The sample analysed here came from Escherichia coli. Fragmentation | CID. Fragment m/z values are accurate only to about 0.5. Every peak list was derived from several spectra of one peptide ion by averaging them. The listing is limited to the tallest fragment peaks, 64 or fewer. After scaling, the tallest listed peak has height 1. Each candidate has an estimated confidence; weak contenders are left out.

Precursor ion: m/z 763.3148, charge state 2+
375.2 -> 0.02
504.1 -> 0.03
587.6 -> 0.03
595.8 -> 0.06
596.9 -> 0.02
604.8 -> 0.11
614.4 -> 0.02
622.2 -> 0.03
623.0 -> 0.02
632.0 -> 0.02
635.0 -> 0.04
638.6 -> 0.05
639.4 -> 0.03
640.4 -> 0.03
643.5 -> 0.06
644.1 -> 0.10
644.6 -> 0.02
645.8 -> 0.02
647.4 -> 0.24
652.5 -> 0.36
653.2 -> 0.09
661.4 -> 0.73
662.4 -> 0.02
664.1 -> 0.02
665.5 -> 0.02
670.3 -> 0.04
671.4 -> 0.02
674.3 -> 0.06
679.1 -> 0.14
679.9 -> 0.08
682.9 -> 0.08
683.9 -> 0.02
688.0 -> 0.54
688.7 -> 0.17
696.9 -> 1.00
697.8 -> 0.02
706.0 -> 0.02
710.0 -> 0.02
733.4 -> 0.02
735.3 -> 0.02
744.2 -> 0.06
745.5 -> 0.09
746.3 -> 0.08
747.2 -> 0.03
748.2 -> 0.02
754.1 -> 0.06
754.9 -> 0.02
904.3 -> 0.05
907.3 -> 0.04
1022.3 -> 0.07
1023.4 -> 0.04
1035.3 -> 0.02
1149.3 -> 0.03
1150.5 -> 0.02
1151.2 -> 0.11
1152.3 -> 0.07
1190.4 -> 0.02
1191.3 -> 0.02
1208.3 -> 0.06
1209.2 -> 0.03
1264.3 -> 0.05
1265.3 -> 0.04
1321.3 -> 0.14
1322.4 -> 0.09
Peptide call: NFDNMREDEGLAD
ID confidence: confident, 99%
PTMs: none
Elemental formula: C61H92N18O26S
Monoisotopic mass: 1524.6151 Da
Protein: Alkyl hydroperoxide reductase C (ahpC, P0AE08)
Residues whose order the peaks leave open: N1-F2, N4-M5, R6-E7
Fragment matches: 504.1 is y5, 604.8 is b10^2 or b5-NH3, 622.2 is b5, 661.4 is b11^2, 696.9 is b12^2, 754.1 is prec-H2O^2, 904.3 is y8, 907.3 is b7, 1022.3 is b8, 1023.4 is b8 M+1, 1149.3 is y10, 1150.5 is y10 M+1, 1151.2 is b9, 1152.3 is b9 M+1, 1190.4 is b10-H2O, 1191.3 is b10-NH3, 1208.3 is b10, 1209.2 is b10 M+1, 1264.3 is y11, 1265.3 is y11 M+1, 1321.3 is b11, 1322.4 is b11 M+1